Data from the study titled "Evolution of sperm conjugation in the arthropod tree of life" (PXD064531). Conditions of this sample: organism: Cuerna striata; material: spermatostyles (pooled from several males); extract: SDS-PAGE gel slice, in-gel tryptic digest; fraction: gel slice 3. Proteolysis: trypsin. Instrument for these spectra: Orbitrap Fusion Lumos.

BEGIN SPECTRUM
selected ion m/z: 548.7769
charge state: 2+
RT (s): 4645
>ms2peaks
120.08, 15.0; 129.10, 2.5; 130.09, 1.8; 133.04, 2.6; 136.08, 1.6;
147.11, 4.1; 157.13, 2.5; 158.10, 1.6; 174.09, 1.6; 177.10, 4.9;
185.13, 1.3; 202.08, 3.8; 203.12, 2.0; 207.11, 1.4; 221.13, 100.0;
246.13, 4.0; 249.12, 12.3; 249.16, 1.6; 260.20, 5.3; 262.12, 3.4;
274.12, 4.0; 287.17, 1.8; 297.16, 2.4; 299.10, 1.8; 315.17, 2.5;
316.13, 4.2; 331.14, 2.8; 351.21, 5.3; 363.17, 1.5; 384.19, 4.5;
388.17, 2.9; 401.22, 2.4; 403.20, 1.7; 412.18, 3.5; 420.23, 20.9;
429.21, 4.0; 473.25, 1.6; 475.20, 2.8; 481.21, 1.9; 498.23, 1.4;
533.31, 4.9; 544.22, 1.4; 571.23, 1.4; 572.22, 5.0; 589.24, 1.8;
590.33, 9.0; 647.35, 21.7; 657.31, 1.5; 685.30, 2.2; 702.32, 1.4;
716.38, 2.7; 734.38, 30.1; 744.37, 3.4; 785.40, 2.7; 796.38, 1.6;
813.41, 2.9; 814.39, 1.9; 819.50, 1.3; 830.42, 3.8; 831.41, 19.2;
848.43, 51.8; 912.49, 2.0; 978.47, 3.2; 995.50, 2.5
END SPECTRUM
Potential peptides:
1. TFNSGGLC[Carbamidomethyl]LK 50%
2. TFNSGGLC[Carbamidomethyl]IK 50%
Observed mass: 1095.539 Da
Peak annotations for the first candidate: a2 (221.13) | y8 (848.43) | y7 (734.38) | y6 (647.35) | y3 (420.23) | y8-NH3 (831.41) | imm(F) (120.08) | b2 (249.12) | y5 (590.33) | y2 (260.20) | y4 (533.31) | internal NSGG (316.13) | y1 (147.11) | internal LC[Carbamidomethyl]-CO (246.13) | internal LC[Carbamidomethyl] (274.12) | y8-H2O (830.42) | internal NS (202.08) | internal FN (262.12) | y9-NH3 (978.47) | internal GGLC[Carbamidomethyl] (388.17) | internal GLC[Carbamidomethyl] (331.14) | y7-H2O (716.38) | imm(C(cam)) (133.04) | y1-H2O (129.10) | y9 (995.50) | internal SGGL (315.17) | y1-NH3 (130.09) | y3-NH3 (403.20) | internal NS-CO (174.09) | b3 (363.17)